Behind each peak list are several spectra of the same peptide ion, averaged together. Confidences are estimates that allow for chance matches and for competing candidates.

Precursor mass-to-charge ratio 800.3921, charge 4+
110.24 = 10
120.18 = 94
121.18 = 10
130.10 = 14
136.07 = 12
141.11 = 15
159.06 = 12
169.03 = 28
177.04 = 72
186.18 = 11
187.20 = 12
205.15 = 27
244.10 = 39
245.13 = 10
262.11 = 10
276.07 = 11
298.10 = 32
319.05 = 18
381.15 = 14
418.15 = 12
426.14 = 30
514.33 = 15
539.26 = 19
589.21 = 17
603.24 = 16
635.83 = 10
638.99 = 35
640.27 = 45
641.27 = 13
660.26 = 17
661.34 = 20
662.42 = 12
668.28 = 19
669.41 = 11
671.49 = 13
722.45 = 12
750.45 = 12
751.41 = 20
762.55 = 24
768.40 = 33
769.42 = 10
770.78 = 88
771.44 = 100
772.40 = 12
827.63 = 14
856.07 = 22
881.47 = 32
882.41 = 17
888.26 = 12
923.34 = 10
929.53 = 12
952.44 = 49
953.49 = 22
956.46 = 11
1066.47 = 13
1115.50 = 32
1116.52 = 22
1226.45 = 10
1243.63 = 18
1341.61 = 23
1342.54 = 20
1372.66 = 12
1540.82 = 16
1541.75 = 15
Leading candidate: GFNVLHPMGW(+15.99)DAFGLPAEQYAIQTGTHPK
Reliability: 50%
Not ruled out: GFNVLHPM(+15.99)GWDAFGLPAEQYAIQTGTHPK - 45%
Peak assignments (top candidate): y2 = 244.10 | y3 = 381.15 | y5 = 539.26 | y6 = 640.27 | y7 = 768.40 | y8 = 881.47 | y9 = 952.44 | y10 = 1115.50 | y11 = 1243.63 | y12 = 1372.66 | y13++ = 722.45 | y14 = 1540.82 | y14++ = 770.78 | y15++ = 827.63 | y16++ = 856.07 | y17++ = 929.53 | b2 = 205.15 | b3 = 319.05 | b4 = 418.15 | b6 = 668.28 | b11++ = 635.83 | b12 = 1341.61 | b12++ = 671.49 | y1-NH3 = 130.10 | y7-H2O = 750.45 | y7-NH3 = 751.41 | a2 = 177.04 | b5-NH3 or y14+++ = 514.33 | Imm-F = 120.18 | Imm-Y = 136.07 | y6 isotope = 641.27 | b6 isotope = 669.41 | y7 isotope = 769.42 | y8 isotope = 882.41 | y10 isotope = 1116.52 | b12 isotope = 1342.54 | y14 isotope = 1541.75

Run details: This sample is of Zea mays origin. Spectra were acquired by HCD fragmentation. Fragments were measured at unit resolution, so match them within 0.5 m/z.